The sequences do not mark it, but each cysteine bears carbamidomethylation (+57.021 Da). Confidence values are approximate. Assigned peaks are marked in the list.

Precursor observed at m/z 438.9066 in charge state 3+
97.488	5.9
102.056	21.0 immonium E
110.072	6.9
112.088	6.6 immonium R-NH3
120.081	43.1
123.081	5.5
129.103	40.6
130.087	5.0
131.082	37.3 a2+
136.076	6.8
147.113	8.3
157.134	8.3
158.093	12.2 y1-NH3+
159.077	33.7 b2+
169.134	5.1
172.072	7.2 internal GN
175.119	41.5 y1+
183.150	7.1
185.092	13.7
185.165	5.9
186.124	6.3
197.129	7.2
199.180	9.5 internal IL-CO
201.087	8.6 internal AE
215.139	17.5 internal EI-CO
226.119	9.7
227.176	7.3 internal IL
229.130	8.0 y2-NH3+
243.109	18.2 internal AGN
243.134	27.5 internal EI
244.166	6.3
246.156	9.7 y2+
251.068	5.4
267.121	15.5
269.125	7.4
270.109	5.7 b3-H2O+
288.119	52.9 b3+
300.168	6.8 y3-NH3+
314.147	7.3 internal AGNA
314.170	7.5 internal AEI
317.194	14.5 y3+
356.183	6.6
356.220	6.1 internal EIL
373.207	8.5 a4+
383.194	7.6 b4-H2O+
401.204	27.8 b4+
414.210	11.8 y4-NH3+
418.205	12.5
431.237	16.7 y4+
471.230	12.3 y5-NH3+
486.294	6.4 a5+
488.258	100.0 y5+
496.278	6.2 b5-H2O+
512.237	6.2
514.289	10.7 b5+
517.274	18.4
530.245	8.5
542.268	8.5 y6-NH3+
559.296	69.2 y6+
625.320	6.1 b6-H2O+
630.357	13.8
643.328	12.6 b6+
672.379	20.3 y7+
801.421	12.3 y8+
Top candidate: SAEILELAGNAAR
Estimated confidence: almost certain
Could also be: none close
Calculated monoisotopic mass: 1313.6939 Da
Error: +3.1 ppm
Matched intensity: 71%
Cleavages seen: 11 of 12
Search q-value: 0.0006

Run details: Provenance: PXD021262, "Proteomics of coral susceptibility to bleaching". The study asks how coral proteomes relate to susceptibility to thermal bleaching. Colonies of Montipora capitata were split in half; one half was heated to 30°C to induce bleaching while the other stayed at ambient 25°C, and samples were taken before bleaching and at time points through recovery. Sample conditions: organism: Montipora capitata; material: coral tissue and skeletal matrix. Peptides were produced with trypsin as the protease. Spectra from Q Exactive, fragmentation method HCD.